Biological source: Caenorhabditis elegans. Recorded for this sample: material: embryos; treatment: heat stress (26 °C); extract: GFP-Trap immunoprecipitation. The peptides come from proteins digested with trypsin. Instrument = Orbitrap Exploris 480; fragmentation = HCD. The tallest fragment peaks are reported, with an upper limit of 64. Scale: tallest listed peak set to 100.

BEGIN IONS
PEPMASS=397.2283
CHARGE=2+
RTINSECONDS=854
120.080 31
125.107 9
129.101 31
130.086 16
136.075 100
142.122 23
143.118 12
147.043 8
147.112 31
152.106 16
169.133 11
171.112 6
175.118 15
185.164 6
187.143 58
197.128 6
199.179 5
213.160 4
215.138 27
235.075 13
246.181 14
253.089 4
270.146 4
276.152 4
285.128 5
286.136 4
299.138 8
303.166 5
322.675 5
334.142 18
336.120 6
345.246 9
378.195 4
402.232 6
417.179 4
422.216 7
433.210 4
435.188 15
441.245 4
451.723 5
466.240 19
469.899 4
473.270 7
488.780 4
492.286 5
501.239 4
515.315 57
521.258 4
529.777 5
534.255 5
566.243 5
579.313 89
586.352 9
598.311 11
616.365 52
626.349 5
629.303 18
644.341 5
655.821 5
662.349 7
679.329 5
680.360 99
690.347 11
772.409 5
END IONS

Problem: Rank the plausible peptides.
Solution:
  LTSM[Oxidation]VVK: firm

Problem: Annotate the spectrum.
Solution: 129.101 (y1-H2O), 130.086 (y1-NH3), 147.112 (y1), 187.143 (a2), 197.128 (b2-H2O), 215.138 (b2), 246.181 (y2), 334.142 (int. SM[Oxidation]V), 336.120 (int. TSM[Oxidation]), 345.246 (y3), 433.210 (int. SM[Oxidation]VV), 435.188 (int. TSM[Oxidation]V), 492.286 (y4), 515.315 (y5-CH4SO), 579.313 (y5), 616.365 (y6-CH4SO), 662.349 (y6-H2O), 680.360 (y6)

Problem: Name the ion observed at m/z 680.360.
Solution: What appears at m/z 680.360 is y6, namely the last 6 residues (TSMVVK), charge 1+.

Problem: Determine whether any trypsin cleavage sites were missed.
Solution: No site was missed.